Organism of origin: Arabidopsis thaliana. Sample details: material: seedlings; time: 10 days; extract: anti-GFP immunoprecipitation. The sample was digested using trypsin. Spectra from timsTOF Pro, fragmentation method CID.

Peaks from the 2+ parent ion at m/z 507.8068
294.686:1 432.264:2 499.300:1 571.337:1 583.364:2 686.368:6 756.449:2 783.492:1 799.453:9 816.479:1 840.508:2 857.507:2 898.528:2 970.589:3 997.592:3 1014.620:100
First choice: VVIDRVTGR [99%]
Modifications: none
Molecular formula: C43H79N15O13
Calculated monoisotopic mass: 1013.5982 Da
Precursor mass error: +0.9 ppm
Intensity explained: 94%
Bonds covered: 5 of 8
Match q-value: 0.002
Observed mass: 1013.599 Da
Peak assignments:
294.686 1 y5++
432.264 2 y4
499.300 1 precursor-NH3++
571.337 1 y5-NH3
583.364 2 b5
686.368 6 y6-NH3
756.449 2 none
783.492 1 b7
799.453 9 y7-NH3
816.479 1 y7
840.508 2 b8
857.507 2 none
898.528 2 y8-NH3
970.589 3 none
997.592 3 none
1014.620 100 precursor